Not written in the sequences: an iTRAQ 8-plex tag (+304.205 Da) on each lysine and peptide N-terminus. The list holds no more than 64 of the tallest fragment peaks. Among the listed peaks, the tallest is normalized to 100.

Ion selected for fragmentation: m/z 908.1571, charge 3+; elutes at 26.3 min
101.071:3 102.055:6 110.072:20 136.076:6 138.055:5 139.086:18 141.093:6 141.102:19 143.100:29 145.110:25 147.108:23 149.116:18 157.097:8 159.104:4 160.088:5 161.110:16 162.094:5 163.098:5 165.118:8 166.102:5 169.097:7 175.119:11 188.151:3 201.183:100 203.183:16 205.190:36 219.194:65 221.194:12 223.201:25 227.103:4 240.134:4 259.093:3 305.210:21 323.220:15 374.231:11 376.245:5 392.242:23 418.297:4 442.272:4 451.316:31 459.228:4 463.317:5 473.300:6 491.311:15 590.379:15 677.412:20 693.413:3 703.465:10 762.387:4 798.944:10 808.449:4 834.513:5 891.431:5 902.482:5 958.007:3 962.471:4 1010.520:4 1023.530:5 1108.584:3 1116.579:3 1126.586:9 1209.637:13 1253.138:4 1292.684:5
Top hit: SVVLMSHLGRPDGNFMPEK
Confidence: high
Alternative assignments: n/a
Mods: only the fixed ones
Molecular formula: C106[13C]14H196N32[15N]2O33S2
Mass error: -2.2 ppm
Share of listed intensity explained: 27%
Backbone bonds with an ion: 9 of 18
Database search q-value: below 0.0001
Peak annotations: 102.055 [imm(E)] | 110.072 [imm(H)] | 305.210 [intact tag] | 392.242 [b1+] | 451.316 [y1+] | 463.317 [a2+] | 473.300 [b2-H2O+] | 491.311 [b2+] | 590.379 [b3+] | 677.412 [y3+] | 703.465 [b4+] | 798.944 [b12++] | 808.449 [y4+] | 834.513 [b5+] | 902.482 [parent-NH3+++] | 958.007 [b15++] | 1023.530 [b16++] | 1108.584 [y7-H2O+] | 1116.579 [y17++] | 1126.586 [y7+]

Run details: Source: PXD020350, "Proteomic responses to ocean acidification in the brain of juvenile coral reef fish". The sample originates from Acanthochromis polyacanthus. The sample: material: whole brain; time: juvenile, 5 weeks old; extract: protein, tryptic peptides, SCX fractionated; mixed channels: control and elevated CO2 (short-term, long-term, inter-generational) for sensitive and tolerant parental phenotypes. The protease used was trypsin. Run on Q Exactive HF.